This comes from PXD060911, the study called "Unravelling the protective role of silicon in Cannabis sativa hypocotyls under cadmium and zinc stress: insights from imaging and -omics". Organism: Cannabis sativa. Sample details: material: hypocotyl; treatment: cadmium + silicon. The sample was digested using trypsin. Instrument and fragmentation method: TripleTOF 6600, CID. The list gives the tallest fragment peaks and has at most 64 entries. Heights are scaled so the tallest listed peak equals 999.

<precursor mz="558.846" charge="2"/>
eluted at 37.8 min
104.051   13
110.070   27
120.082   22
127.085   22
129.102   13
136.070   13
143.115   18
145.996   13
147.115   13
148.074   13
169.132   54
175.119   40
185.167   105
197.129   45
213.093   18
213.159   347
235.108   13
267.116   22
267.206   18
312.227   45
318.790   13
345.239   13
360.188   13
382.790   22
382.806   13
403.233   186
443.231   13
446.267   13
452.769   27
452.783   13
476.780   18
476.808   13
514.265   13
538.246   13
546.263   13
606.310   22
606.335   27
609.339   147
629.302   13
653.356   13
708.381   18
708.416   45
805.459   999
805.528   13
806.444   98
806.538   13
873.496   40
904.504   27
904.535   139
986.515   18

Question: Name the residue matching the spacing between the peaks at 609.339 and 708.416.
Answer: The residue mass of valine (V) is 99.068, which matches the gap of 99.077.

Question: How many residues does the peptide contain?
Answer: Residue count: 10.

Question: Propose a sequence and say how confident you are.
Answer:
#1 LVVPVYTAVR - 99%

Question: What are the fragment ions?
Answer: y7 805.459, b2 213.159, y7++ 403.233, y5 609.339, y8 904.535, a2 185.167, internal VP-CO 169.132, internal VP 197.129, b3 312.227, y6 708.416, y1 175.119, y8++ 452.769, y4 446.267

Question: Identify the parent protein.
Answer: Peptidase A1 domain-containing protein (LOC115705455, A0A803NSL1), residues 327 to 336; it is shared, with other genes numbering 1.

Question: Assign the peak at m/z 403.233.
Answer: Assignment for m/z 403.233: y7++, i.e. the last 7 residues (PVYTAVR), charge 2+.

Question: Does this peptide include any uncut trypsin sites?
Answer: None.

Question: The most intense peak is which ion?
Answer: m/z 805.459 is identified as y7, representing the last 7 residues (PVYTAVR), charge 1+.